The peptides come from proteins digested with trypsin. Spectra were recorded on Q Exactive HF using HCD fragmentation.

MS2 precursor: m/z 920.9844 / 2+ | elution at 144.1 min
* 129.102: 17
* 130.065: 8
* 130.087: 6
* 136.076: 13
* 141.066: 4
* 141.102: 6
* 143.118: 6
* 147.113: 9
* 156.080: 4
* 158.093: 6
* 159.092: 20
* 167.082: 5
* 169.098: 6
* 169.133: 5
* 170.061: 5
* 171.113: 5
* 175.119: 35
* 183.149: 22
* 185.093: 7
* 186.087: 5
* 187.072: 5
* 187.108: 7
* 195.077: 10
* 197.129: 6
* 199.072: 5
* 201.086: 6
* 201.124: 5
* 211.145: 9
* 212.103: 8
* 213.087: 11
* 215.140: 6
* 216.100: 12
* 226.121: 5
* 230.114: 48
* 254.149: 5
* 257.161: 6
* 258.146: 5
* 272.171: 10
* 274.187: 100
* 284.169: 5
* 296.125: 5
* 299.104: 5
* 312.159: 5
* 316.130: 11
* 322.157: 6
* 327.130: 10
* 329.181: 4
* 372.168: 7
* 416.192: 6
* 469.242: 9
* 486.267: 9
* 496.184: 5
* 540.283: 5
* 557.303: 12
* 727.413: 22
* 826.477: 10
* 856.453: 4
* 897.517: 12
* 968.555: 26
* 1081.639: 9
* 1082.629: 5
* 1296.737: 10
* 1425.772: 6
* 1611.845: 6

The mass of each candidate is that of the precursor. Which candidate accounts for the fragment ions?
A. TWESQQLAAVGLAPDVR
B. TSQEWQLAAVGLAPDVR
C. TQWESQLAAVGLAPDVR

Answer: C, TQWESQLAAVGLAPDVR. Matches (b and y ions) = 9 for A, 9 for B and 14 for C.

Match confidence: very strong
Ions assigned: 274.19 is y2 | 230.11 is b2 | 175.12 is y1 | 968.56 is y10 | 727.41 is y7 | 159.09 is Imm-W | 557.30 is y5 | 897.52 is y9 | 216.10 is int SQ | 316.13 is int WE | 213.09 is b2-17 | 1296.74 is y13 | 826.48 is y8 | 469.24 is y4-17 | 1081.64 is y11 | 486.27 is y4 | 212.10 is b2-18 | 141.10 is int AP-28 | 257.16 is y2-17 | 169.10 is int AP | 158.09 is y1-17 | 416.19 is b3 | 1425.77 is y14 | 1611.85 is y15 | 143.12 is int AV-28 | 540.28 is y5-17 | 171.11 is int AV | 329.18 is int SQL